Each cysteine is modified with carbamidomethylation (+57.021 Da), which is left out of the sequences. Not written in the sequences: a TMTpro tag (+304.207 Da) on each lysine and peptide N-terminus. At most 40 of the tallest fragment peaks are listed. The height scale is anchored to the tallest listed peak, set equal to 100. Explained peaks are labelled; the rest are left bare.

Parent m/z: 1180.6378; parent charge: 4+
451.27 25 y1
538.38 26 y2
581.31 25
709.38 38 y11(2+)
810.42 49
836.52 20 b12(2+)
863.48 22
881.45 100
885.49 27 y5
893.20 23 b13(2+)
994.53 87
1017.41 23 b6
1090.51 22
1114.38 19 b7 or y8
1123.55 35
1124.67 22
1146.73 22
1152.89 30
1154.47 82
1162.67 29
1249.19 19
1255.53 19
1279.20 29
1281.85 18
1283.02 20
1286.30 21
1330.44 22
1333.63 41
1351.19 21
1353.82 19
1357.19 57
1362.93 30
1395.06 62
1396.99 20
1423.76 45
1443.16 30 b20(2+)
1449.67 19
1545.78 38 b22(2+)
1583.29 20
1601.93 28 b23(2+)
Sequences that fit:
  TFSFVMPSLVEEIPLDKDDLGFITSSQSAAYAISK: 90%
Formula: C197[13C]21H343N41[15N]6O65S | Precursor mass error: -0.1 ppm | Matched intensity: 23% | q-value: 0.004 | Species: Homo sapiens | Precursor neutral mass: 4718.522 Da | Order not shown by the fragments: T1-M6, P7-E12, P14-L20, G21-F22, S25-A30, Y31-I33

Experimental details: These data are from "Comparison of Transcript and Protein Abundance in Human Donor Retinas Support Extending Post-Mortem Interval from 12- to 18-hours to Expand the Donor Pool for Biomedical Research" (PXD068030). Sample species: Homo sapiens. Conditions of this sample: material: retina (macular punch inferior to fovea); mixed in multiplex: post-mortem interval 12 h and 18 h, 7 donors; fraction: high pH fraction 34% acetonitrile. The proteins were cleaved with trypsin. For these measurements the instrument was Orbitrap Eclipse and fragmentation was done by CID. Expect fragment mass errors of up to 0.5 m/z.